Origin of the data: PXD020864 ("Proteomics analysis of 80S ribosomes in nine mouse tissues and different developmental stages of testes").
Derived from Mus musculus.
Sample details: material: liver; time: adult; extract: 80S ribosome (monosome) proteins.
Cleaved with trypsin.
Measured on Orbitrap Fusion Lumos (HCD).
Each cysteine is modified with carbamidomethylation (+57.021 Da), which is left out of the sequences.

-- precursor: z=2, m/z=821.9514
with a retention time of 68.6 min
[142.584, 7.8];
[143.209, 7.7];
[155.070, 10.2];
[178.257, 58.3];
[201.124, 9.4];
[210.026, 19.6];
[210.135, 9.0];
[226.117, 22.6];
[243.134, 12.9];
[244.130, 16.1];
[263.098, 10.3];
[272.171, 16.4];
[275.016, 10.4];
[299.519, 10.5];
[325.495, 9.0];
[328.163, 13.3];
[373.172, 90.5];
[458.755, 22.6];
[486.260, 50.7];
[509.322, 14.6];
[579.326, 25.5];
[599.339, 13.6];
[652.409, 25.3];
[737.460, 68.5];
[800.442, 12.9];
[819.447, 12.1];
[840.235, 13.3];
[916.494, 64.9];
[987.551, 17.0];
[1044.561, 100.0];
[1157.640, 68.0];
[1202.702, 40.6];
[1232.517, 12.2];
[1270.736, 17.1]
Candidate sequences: {"(+43.01)-SLEIIGAPFSKGQPR": "fairly high"}
Theoretical neutral mass: 1641.8839 Da; Error: +2.7 ppm; Share of listed intensity explained: 60%; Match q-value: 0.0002; Species: Mus musculus; Observed mass: 1641.888 Da; Residues the ladder does not order: S1-L2, F9-Q13, P14-R15
Peak identities: 272.171 [y2], 819.447 [y7], 916.494 [y8], 458.755 [y8^2+], 987.551 [y9], 1044.561 [y10], 1157.640 [y11], 579.326 [y11^2+], 1270.736 [y12], 244.130 [b2], 373.172 [b3], 486.260 [b4], 599.339 [b5], 226.117 [b2-H2O], 243.134 [internal LE]